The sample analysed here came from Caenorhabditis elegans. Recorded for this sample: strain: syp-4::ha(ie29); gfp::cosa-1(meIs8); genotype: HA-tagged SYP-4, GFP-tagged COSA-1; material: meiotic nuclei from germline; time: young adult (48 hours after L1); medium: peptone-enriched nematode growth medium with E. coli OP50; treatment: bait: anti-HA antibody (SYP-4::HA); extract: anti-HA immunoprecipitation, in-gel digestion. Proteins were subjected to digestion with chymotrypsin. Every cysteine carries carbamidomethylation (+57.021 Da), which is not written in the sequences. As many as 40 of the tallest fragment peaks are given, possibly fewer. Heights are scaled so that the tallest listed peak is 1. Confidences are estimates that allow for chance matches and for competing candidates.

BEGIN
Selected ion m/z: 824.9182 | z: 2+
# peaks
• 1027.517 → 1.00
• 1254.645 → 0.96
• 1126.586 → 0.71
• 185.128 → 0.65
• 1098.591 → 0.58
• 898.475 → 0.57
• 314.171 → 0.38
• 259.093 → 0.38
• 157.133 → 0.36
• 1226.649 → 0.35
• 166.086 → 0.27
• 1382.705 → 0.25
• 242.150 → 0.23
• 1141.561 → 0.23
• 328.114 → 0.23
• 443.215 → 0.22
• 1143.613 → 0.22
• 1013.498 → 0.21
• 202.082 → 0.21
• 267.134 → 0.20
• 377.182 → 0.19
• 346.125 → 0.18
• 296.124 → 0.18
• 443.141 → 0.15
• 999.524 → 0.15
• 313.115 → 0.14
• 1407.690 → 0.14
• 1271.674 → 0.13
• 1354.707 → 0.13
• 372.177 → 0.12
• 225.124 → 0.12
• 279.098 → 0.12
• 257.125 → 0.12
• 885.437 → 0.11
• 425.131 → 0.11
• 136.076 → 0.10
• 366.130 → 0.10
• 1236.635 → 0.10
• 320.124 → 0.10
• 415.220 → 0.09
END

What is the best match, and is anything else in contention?
LQKERQDEVQQTF
Certainty: 99%
Close rivals: -

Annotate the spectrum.
166.086 → y_1
225.124 → b_2-NH3
242.150 → b_2
257.125 → internal-QQ
267.134 → y_2
377.182 → y_3-H2O
898.475 → b_7
999.524 → a_8
1027.517 → b_8
1098.591 → a_9
1126.586 → b_9
1226.649 → a_10
1236.635 → b_10-H2O
1254.645 → b_10
1354.707 → a_11
1382.705 → b_11
1407.690 → y_11

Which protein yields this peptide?
uS12 prolyl 3-hydroxylase (C17G10.1, Q09973), residues 274 to 286.

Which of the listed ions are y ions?
y1, y2 and y11.